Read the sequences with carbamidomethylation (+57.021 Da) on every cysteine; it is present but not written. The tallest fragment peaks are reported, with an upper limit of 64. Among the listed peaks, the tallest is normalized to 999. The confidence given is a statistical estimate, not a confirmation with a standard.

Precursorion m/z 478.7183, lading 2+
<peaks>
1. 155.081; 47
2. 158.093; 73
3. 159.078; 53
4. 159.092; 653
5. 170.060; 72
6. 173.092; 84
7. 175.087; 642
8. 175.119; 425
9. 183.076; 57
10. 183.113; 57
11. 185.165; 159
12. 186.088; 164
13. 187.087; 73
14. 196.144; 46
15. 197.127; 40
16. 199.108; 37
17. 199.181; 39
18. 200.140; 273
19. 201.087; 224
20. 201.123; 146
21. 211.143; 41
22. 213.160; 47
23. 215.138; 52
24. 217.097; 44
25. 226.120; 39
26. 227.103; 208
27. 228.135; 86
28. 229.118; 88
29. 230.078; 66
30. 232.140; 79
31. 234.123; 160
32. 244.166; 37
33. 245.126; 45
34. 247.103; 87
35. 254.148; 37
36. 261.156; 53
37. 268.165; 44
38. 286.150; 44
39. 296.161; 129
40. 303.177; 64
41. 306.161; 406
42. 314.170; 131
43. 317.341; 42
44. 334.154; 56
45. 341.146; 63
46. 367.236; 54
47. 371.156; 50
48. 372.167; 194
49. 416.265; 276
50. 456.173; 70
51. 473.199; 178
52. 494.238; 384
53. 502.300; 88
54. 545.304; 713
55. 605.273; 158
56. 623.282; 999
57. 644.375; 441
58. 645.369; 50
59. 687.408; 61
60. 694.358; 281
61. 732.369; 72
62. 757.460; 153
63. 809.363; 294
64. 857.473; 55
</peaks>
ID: FWETMSR (85%); something unlisted (15%)
Mods: none
Molecular formula: C43H61N11O12S
Calculated monoisotopic mass: 955.4222 Da
Bond coverage: 4 of 6
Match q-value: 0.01
Stretches of unproven order: T4-S6
Matched peaks:
<peaks>
1. 155.081; 47 none
2. 158.093; 73 y1-17
3. 159.078; 53 none
4. 159.092; 653 imm. W
5. 170.060; 72 none
6. 173.092; 84 none
7. 175.087; 642 none
8. 175.119; 425 y1
9. 183.076; 57 none
10. 183.113; 57 none
11. 185.165; 159 none
12. 186.088; 164 none
13. 187.087; 73 none
14. 196.144; 46 none
15. 197.127; 40 none
16. 199.108; 37 none
17. 199.181; 39 none
18. 200.140; 273 none
19. 201.087; 224 none
20. 201.123; 146 none
21. 211.143; 41 none
22. 213.160; 47 none
23. 215.138; 52 none
24. 217.097; 44 none
25. 226.120; 39 none
26. 227.103; 208 none
27. 228.135; 86 none
28. 229.118; 88 none
29. 230.078; 66 none
30. 232.140; 79 none
31. 234.123; 160 none
32. 244.166; 37 none
33. 245.126; 45 y2-17
34. 247.103; 87 none
35. 254.148; 37 none
36. 261.156; 53 none
37. 268.165; 44 none
38. 286.150; 44 none
39. 296.161; 129 none
40. 303.177; 64 none
41. 306.161; 406 a2
42. 314.170; 131 none
43. 317.341; 42 none
44. 334.154; 56 b2
45. 341.146; 63 none
46. 367.236; 54 none
47. 371.156; 50 none
48. 372.167; 194 none
49. 416.265; 276 none
50. 456.173; 70 none
51. 473.199; 178 none
52. 494.238; 384 y4
53. 502.300; 88 none
54. 545.304; 713 none
55. 605.273; 158 y5-18
56. 623.282; 999 y5
57. 644.375; 441 none
58. 645.369; 50 none
59. 687.408; 61 none
60. 694.358; 281 none
61. 732.369; 72 none
62. 757.460; 153 none
63. 809.363; 294 y6
64. 857.473; 55 none
</peaks>

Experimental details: Experimental condition: organism: Thalassiosira pseudonana; strain: CCMP1335; material: whole cells; treatment: cobalt added (no zinc); time: log phase; medium: EDTA-buffered trace metal seawater medium. Proteins were proteolysed with trypsin. Spectrometer: Q Exactive.